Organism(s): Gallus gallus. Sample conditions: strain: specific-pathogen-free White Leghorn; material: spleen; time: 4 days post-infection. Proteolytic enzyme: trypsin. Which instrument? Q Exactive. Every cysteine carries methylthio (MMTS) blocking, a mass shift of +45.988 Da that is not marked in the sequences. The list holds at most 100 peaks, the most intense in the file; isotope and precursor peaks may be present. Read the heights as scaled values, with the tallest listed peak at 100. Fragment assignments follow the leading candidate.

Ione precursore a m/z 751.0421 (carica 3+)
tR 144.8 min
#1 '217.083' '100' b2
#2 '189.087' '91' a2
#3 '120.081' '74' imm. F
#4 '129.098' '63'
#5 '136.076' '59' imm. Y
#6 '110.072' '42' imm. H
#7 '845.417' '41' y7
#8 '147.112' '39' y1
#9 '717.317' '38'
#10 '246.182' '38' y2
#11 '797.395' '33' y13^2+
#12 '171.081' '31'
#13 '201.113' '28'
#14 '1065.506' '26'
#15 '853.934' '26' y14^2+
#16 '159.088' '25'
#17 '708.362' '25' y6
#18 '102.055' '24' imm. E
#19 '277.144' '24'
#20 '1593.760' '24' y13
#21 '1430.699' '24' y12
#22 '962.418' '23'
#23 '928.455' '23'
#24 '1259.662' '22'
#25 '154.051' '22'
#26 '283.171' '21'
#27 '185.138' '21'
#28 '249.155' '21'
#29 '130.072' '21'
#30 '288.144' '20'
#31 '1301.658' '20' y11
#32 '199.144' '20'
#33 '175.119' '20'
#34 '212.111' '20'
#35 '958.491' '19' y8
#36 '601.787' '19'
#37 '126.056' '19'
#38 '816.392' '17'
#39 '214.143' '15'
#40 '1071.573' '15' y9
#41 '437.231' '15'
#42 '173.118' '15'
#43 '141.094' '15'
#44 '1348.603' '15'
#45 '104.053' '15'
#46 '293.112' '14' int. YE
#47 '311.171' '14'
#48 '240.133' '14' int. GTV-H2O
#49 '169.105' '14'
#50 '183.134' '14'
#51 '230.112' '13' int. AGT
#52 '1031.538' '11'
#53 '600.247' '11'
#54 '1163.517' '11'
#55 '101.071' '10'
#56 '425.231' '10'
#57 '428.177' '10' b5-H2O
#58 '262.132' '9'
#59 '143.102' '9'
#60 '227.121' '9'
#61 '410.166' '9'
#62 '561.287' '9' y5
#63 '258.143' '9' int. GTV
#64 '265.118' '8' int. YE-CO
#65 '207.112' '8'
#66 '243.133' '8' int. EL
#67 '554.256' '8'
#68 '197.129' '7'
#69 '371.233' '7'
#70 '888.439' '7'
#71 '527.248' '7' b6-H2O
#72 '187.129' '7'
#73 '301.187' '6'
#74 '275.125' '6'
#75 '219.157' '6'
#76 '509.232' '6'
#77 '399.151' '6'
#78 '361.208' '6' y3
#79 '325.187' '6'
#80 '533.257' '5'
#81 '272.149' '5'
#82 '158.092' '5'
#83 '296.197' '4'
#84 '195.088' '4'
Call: SEAGTVLYETELLHFAEDVK - very strong, 99%
Modifications: none; Formula: C101H155N23O35; Precursor mass error: -0.5 ppm